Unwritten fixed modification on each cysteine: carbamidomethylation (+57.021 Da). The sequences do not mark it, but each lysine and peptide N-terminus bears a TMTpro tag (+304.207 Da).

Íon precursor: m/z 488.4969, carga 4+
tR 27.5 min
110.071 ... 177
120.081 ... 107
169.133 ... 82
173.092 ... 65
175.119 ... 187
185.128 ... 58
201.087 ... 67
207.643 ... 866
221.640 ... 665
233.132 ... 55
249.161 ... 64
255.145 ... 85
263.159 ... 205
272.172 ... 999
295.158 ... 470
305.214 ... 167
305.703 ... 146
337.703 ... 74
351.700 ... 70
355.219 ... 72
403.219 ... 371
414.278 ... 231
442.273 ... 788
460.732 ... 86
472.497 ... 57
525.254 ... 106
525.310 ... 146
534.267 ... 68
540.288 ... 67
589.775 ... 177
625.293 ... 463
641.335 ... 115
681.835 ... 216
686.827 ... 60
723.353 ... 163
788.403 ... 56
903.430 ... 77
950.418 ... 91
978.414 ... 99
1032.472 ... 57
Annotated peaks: 175.12 y1 +R | 272.17 y2 +P | 403.22 y6^2 | 460.73 y7^2 +D | 525.25 y8^2 +E | 589.78 y9^2 +E | 625.29 y10^2 +A | 681.84 y11^2 +L | 442.27 b1 +H | 221.64 b1^2 | 295.16 b2^2 +M(ox) | 351.70 b3^2 +L | 255.15 y2-NH3 | 540.29 y4-NH3 | 641.34 y5-NH3 | 788.40 y6-NH3 | 903.43 y7-NH3 | 1032.47 y8-NH3 | 525.31 b2-CH4SO | 414.28 a1 | 472.50 precursor-CH4SO^4 | 173.09 internal AE-CO | 185.13 internal LA | 201.09 internal AE | 534.27 internal FTRE | 110.07 Imm-H | 120.08 Imm-F | 305.21 whole tag
Matches:
#1 HM(ox)LAEEDFTREPR	99%
Bond coverage: 9 of 12
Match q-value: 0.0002
From protein: Disks large homolog 3 (Dlg3, P70175)
Protein's organism: Mus musculus
Measured neutral mass: 1949.958 Da
Stretches of unproven order: F8-E11

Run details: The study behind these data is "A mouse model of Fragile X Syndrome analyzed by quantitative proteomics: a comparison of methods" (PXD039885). Sampled organism(s): Mus musculus. Conditions of this sample: material: cerebellum; tmt mix: wild type and Fmr1 knockout. The proteins underwent trypsin digestion. MS instrument: Orbitrap Eclipse | fragmentation: HCD.